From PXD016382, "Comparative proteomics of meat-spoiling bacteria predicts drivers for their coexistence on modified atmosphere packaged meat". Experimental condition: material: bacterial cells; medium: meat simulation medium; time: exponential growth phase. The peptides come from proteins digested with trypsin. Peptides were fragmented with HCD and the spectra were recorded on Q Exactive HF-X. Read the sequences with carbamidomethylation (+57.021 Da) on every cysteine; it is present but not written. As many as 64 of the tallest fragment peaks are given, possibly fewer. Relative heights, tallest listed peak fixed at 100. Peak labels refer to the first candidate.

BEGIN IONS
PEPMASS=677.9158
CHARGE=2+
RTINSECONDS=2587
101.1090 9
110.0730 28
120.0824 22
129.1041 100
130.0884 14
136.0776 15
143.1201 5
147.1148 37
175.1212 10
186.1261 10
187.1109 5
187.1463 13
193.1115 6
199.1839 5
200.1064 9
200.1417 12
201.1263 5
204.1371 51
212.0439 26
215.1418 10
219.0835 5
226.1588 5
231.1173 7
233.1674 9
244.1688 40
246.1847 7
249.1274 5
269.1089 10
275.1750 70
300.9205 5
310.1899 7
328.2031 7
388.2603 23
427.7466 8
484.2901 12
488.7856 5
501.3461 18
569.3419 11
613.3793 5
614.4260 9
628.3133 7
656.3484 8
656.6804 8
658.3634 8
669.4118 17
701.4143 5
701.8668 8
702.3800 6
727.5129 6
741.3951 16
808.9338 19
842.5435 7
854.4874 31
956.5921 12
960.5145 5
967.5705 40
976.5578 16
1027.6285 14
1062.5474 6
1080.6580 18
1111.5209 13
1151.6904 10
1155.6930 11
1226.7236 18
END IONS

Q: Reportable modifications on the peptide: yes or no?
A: The answer is no.

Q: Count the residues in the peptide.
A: It has 13 residues.

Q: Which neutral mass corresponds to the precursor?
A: (m/z − 1.00728) × 2 = 1353.817 Da.

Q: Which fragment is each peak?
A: 129.1041: y1-H2O, 275.1750: y3, 204.1371: y2, 967.5705: b9, 147.1148: y1, 854.4874: b8, 388.2603: y4, 501.3461: y5, 1226.7236: y12, 1080.6580: b10, 741.3951: b7, 130.0884: y1-NH3, 1027.6285: y10, 200.1417: b2, 484.2901: b9++, 956.5921: y9, 569.3419: y11-H2O++, 1155.6930: y11, 186.1261: y2-H2O, 1151.6904: b11, 614.4260: y6, 200.1064: AQ internal, 101.1090: a1, 427.7466: b8++, 628.3133: b6, 328.2031: b3, 310.1899: b3-H2O, 842.5435: y8, 727.5129: y7, 187.1109: y2-NH3

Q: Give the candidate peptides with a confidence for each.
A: KAQANDIILIAGK
Chance of being right: 99%

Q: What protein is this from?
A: UDP-N-acetylmuramoyl-L-alanyl-D-glutamate--2,6-diaminopimelate ligase (murE, A0AAW9JXV3, Carnobacterium maltaromaticum), residues 449 to 461.

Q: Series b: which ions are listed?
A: b2, b3, b6, b7, b8, b9, b10 and b11.

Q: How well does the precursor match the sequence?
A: The calculated m/z equals 677.9063; accordingly, the error equals +14.0 ppm.